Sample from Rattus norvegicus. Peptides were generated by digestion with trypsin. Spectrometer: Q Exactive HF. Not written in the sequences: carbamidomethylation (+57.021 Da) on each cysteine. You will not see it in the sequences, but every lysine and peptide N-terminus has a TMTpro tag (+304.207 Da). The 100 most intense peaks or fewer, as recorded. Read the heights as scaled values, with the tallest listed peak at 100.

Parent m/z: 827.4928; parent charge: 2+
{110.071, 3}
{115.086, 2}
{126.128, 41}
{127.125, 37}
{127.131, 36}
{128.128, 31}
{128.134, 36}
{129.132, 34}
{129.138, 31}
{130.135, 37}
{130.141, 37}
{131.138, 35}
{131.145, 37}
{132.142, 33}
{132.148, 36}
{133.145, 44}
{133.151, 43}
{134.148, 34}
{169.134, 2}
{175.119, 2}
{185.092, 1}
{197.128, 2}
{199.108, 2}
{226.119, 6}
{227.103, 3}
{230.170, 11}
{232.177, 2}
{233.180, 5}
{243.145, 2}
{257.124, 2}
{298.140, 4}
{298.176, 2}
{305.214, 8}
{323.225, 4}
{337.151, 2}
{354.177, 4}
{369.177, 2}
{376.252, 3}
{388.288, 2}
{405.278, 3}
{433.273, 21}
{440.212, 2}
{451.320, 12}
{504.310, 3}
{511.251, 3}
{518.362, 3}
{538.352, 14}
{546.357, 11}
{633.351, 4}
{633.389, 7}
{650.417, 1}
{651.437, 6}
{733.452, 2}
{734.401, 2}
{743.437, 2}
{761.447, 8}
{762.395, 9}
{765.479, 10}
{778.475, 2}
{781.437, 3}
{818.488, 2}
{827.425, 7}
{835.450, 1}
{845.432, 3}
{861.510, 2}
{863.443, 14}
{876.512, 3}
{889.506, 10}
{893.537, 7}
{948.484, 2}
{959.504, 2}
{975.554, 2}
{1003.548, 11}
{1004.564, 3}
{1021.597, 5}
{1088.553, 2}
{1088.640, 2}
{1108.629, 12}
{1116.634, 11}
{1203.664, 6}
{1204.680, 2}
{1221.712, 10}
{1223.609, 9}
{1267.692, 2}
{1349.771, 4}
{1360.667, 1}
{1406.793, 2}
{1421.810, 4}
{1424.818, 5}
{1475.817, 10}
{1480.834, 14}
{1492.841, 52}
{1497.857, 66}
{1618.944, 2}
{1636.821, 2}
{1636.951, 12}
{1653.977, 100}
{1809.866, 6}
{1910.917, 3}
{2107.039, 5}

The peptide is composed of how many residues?
Peptide length = 9 residues.

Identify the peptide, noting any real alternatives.
QLSQQNLSK (confidence 99%)

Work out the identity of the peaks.
1653.98	prec
133.15	tag reporter
133.15	tag reporter
126.13	tag reporter
127.13	tag reporter
131.15	tag reporter
130.14	tag reporter
130.14	tag reporter
128.13	tag reporter
132.15	tag reporter
127.13	tag reporter
131.14	tag reporter
129.13	tag reporter
134.15	tag reporter
132.14	tag reporter
129.14	tag reporter
128.13	tag reporter
433.27	b1
538.35	y2
1108.63	y7
451.32	y1
1003.55	b6
546.36	b2
1116.63	b7
1221.71	y8
889.51	b5
765.48	y4
761.45	b4
305.21	whole tag
633.39	b3
893.54	y5
651.44	y3
1203.66	b8
1021.60	y6
876.51	y5-NH3
405.28	a1
518.36	a2
1004.56	y6-NH3
818.49	prec-H2O++
733.45	a4
861.51	a5
1088.64	a7
743.44	b4-H2O
975.55	a6